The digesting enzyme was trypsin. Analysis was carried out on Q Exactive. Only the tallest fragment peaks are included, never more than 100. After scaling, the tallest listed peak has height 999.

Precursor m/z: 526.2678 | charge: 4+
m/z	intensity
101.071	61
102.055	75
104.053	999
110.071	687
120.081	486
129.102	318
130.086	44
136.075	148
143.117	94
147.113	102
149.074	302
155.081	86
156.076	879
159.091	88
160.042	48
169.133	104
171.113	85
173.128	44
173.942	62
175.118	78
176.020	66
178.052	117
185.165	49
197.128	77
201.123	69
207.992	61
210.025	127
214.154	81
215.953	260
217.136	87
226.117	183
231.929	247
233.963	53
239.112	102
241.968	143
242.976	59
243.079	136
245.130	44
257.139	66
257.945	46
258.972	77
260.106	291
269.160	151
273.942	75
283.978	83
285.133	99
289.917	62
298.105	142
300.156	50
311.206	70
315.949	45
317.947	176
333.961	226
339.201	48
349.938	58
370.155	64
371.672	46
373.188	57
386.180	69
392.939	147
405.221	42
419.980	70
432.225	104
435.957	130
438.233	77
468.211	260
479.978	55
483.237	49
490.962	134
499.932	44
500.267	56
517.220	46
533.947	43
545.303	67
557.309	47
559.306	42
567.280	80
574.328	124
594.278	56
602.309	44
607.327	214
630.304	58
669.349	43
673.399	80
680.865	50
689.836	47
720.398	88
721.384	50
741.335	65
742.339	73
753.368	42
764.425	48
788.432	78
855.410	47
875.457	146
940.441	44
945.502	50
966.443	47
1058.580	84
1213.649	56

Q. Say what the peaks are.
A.
- y1, 156.076
- y2, 269.160
- y3, 432.225
- y4, 545.303
- y5, 673.399
- y6, 788.432
- y7, 875.457
- y7++, 438.233
- y11, 1213.649
- y11++, 607.327
- y11+++, 405.221
- y12++, 680.865
- y13+++, 499.932
- b2, 260.106
- b3, 373.188
- b6, 742.339
- b6++, 371.672
- b2-NH3, 243.079
- PG internal, 155.081
- IS-CO internal, 173.128
- IS internal, 201.123
- IM-CO internal, 217.136
- PGA internal, 226.117
- TH internal, 239.112
- IM internal, 245.130
- HF-CO internal, 257.139
- HF internal, 285.133
- PGAI internal, 339.201
- MTH internal, 370.155
- THF internal, 386.180
- IMTH internal, 483.237
- MTHF internal, 517.220
- immonium Q, 101.071
- immonium M, 104.053
- immonium H, 110.071
- immonium F, 120.081
- immonium Y, 136.075
- y13+++ M+1, 500.267

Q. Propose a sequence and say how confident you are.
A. MQIMTHFPGAISDKIYIH
How sure: secure

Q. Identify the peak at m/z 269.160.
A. mz=269.160; ion=y2; description=the last 2 residues (IH), charge 1+

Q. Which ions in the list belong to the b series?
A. b2, b3 and b6.